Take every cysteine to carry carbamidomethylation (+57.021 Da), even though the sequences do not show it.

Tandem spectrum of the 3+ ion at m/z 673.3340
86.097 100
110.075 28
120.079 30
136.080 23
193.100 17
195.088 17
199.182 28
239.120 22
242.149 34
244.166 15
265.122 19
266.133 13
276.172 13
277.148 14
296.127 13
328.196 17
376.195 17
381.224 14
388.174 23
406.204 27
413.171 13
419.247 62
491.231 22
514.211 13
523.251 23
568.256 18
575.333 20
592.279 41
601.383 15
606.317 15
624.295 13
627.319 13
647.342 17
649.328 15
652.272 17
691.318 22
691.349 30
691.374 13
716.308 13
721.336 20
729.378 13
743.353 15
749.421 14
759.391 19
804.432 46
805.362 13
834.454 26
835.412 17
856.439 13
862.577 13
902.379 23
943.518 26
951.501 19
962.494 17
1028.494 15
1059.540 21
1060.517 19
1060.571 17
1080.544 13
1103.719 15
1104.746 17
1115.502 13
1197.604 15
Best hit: EYLYQLQEFLVTDNSR (fairly high, 90%)
PTMs: none; Molecular formula: C91H136N22O30; Precursor error: +0.4 ppm; Share of listed intensity explained: 29%; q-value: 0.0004; Protein: Serine/threonine-protein phosphatase 4 regulatory subunit 1 (PPP4R1, Q8TF05)
Matched peaks: 86.097: immonium L/I, 120.079: immonium F, 136.080: immonium Y, 265.122: a2, 376.195: y3, 406.204: b3, 491.231: y4, 592.279: y5, 691.349: y6, 804.432: y7, 951.501: y8, 1080.544: y9

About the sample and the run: The sample was sourced from Homo sapiens. Protein digestion was performed with trypsin. The instrument in this experiment was TripleTOF 5600.